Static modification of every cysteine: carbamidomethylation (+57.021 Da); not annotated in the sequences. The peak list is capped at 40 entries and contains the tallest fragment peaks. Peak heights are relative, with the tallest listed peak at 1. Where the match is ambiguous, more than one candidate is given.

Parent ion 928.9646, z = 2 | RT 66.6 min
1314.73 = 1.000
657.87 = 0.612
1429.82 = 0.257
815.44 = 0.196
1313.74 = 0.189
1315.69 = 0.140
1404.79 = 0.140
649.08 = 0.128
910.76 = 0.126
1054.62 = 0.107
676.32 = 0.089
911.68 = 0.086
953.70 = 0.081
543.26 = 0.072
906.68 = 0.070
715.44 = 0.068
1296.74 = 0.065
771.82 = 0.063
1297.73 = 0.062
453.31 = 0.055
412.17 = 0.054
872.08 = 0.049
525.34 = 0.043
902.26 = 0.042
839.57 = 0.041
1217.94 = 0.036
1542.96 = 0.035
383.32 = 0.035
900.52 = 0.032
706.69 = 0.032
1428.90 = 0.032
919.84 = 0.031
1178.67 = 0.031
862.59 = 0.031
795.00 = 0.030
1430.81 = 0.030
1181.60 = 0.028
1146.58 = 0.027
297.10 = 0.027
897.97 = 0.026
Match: GGISIDPYTNYGR(+10)PNSK(+8) (99%)
Calculated monoisotopic mass: 1855.9183 Da
Mass error: -2.0 ppm
Intensity explained: 77%
Cleavages seen: 11 of 16
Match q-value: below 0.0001
Protein: NADPH-dependent 7-cyano-7-deazaguanine reductase (queF, A6QF37)
Organism: Staphylococcus aureus
Measured neutral mass: 1855.915 Da
Stretches of unproven order: P7-Y8, G12-R13, P14-K17
Peak labels:
b4-H2O+: 297.10
y4+: 453.31
b6-H2O+: 525.34
b6+: 543.26
y11-H2O++: 649.08
y11++: 657.87
y6+: 676.32
y12++: 715.44
y14++: 815.44
y7+: 839.57
y15++: 872.08
y16++: 900.52
y8+: 953.70
y9+: 1054.62
b11+: 1181.60
y11-H2O+: 1296.74
y11+: 1314.73
y11+ M+1: 1315.69
b13+: 1404.79
y12+: 1429.82
y12+ M+1: 1430.81
y13+: 1542.96

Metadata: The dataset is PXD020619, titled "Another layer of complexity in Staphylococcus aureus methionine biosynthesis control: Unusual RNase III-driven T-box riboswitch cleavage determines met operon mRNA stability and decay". The origin of the sample is Staphylococcus aureus subsp. aureus str. Newman. Digestion enzyme: trypsin. Which fragmentation method? CID. Fragments were measured at unit resolution, so match them within 0.5 m/z.